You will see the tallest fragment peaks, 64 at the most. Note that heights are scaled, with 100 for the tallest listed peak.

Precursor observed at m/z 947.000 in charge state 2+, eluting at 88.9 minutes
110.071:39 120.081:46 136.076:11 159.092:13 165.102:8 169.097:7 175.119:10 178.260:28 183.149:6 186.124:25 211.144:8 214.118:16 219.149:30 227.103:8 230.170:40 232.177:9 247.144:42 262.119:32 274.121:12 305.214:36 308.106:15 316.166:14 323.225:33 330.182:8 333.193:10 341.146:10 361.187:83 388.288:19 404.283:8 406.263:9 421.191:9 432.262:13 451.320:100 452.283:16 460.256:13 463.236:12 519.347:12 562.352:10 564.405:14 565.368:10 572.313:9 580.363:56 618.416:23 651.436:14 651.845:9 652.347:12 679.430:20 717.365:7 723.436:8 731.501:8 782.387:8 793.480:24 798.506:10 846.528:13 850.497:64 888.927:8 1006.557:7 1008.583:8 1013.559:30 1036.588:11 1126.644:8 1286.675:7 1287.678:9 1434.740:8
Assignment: VFNVFC[Carbamidomethyl]LYGNVEK[TMTpro] (99%)
Molecular formula: C82[13C]7H134N18[15N]2O23S | Matched intensity: 59% | Cleavages seen: 11 of 12 | Measured neutral mass: 1891.985 Da | Order not fixed by the main ion series: V1-F2
What each peak is: 120.08 -> immonium F, 136.08 -> immonium Y, 186.12 -> int. NV-CO, 214.12 -> int. NV, 219.15 -> a2, 247.14 -> b2, 262.12 -> int. FN, 274.12 -> int. C[Carbamidomethyl]L, 305.21 -> intact tag, 308.11 -> int. FC[Carbamidomethyl], 333.19 -> a3, 361.19 -> b3, 421.19 -> int. FC[Carbamidomethyl]L, 432.26 -> a4, 451.32 -> y1, 460.26 -> b4, 562.35 -> y2-H2O, 580.36 -> y2, 679.43 -> y3, 793.48 -> y4, 850.50 -> y5, 1013.56 -> y6, 1126.64 -> y7, 1286.68 -> y8, 1287.68 -> y8 iso1

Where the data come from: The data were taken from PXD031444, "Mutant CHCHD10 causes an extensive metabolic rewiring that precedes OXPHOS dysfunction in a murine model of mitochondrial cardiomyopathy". Derived from Mus musculus. The sample: material: heart. The protein sample was treated with trypsin for digestion. The measurements used Orbitrap Fusion Lumos as the mass spectrometer and HCD for fragmentation.